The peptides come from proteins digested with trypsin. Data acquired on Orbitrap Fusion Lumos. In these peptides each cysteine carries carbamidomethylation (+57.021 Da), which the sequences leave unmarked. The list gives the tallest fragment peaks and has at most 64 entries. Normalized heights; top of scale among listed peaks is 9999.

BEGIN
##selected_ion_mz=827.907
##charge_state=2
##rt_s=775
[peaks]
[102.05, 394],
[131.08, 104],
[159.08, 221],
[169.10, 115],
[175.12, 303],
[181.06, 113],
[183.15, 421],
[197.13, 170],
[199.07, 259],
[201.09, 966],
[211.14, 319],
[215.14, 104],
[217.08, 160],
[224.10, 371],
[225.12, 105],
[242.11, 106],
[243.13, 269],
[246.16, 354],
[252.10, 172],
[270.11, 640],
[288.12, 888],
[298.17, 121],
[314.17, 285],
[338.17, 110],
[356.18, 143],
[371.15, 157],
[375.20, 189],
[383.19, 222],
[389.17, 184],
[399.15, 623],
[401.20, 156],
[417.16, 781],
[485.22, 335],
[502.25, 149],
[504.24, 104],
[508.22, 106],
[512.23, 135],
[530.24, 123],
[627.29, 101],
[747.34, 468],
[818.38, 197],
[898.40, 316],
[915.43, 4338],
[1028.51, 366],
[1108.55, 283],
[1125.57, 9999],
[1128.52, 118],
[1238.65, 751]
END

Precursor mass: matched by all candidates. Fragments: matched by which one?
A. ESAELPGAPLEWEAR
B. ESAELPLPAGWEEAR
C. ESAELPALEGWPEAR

B, ESAELPLPAGWEEAR.

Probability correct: 99%
What each peak is: a1 at 102.05, internal-SA-28 at 131.08, internal-SA at 159.08, internal-PA at 169.10, y1 at 175.12, internal-LP-28 at 183.15, b2-18 at 199.07, internal-AE at 201.09, internal-LP at 211.14, internal-EL-28 at 215.14, b2 at 217.08, internal-EL-18 at 225.12, internal-EL at 243.13, y2 at 246.16, b3-18 at 270.11, b3 at 288.12, internal-AEL at 314.17, y3 at 375.20, a4 at 389.17, b4-18 at 399.15, internal-SAEL at 401.20, b4 at 417.16, a5 at 502.25, y4 at 504.24, b5-18 at 512.23, b5 at 530.24, b6 at 627.29, y6 at 747.34, y7 at 818.38, y8-17 at 898.40, y8 at 915.43, y9 at 1028.51, y10-17 at 1108.55, y10 at 1125.57, y11 at 1238.65